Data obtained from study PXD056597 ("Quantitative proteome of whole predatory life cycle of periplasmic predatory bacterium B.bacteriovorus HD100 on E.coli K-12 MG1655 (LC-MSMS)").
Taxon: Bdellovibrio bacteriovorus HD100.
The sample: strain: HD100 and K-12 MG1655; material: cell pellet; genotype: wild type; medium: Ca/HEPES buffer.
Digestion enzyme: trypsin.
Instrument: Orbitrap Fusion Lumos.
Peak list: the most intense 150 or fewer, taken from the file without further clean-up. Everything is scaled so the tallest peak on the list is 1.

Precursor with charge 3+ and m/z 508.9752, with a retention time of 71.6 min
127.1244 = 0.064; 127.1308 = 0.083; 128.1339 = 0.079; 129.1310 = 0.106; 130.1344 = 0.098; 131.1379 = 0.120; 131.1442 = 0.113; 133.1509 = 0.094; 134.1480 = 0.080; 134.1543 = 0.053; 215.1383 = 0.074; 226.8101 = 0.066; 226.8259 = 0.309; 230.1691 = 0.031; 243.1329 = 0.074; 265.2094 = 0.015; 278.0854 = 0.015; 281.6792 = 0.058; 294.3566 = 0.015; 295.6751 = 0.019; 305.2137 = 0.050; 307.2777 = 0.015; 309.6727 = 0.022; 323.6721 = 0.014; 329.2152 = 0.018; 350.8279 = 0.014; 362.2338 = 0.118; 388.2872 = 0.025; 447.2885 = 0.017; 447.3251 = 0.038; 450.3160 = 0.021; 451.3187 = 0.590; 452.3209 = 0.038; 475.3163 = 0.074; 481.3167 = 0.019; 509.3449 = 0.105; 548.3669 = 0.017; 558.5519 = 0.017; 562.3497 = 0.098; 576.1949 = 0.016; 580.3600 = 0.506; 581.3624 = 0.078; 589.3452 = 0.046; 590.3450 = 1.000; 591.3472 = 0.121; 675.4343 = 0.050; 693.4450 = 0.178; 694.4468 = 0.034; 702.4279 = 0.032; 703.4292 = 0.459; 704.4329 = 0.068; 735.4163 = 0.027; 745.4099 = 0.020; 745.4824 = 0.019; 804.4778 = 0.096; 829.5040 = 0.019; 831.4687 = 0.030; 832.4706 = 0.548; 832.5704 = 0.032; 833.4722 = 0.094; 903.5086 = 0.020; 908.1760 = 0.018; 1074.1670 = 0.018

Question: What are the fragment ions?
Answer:
* 127.1244 = tag reporter
* 127.1308 = tag reporter
* 128.1339 = tag reporter
* 129.1310 = tag reporter
* 130.1344 = tag reporter
* 131.1379 = tag reporter
* 131.1442 = tag reporter
* 133.1509 = tag reporter
* 134.1480 = tag reporter
* 134.1543 = tag reporter
* 215.1383 = internal LE-CO
* 243.1329 = internal LE
* 281.6792 = y2-H2O^2+
* 305.2137 = cleaved tag
* 362.2338 = b1
* 447.3251 = a2
* 451.3187 = y1
* 452.3209 = y1 M+1
* 475.3163 = b2
* 562.3497 = a3
* 580.3600 = y2
* 581.3624 = y2 M+1
* 590.3450 = b3
* 591.3472 = b3 M+1
* 675.4343 = y3-H2O
* 693.4450 = y3
* 694.4468 = y3 M+1
* 703.4292 = b4
* 704.4329 = b4 M+1
* 804.4778 = y4-H2O
* 832.4706 = b5
* 833.4722 = b5 M+1

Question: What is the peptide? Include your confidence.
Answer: (+304.21)-GIDLELEK(+304.21) (near certain, 99%)

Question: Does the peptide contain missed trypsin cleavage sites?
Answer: It has none.

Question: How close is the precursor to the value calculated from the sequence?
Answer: The error is -1.2 ppm, given a calculated m/z of 508.9758.

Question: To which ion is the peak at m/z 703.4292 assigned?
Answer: m/z: 703.4292 | Ion: b4 | Description: the first 4 residues (GIDL), charge 1+